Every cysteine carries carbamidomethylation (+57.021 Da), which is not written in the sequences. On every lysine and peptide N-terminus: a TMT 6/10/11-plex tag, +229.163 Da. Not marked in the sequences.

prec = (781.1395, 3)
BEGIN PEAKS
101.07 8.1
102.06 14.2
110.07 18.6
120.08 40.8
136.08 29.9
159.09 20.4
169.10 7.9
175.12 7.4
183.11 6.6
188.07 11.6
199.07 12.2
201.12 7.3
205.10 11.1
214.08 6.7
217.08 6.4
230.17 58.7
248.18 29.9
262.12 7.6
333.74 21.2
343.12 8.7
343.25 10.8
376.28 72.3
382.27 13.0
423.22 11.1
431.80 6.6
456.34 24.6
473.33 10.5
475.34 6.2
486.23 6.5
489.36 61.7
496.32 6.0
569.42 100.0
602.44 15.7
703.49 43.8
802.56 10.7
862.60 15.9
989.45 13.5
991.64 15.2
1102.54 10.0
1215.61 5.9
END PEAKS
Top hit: LLLPPVESGSESTVTILK
Est. probability: 99%
Modified residues: only the fixed ones
Calculated monoisotopic mass: 2340.3922 Da
Precursor error: +1.9 ppm
Share of listed intensity explained: 61%
Cleavages seen: 10 of 17
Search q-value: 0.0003
Order not fixed by the main ion series: P4-V6, S8-T13
Fragment ions: 102.06: E immonium; 183.11: internal-TV-H2O; 199.07: internal-ES-H2O; 201.12: internal-TV; 217.08: internal-ES; 230.17: cleaved tag; 343.25: b1; 376.28: y1; 423.22: internal-PPVE; 456.34: b2; 489.36: y2; 569.42: b3; 602.44: y3; 703.49: y4; 802.56: y5; 862.60: b6; 991.64: b7

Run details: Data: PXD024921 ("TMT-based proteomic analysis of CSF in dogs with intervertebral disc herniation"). Sample origin: Canis lupus familiaris. Digestion protease: trypsin. Analysis was carried out on Q Exactive Plus.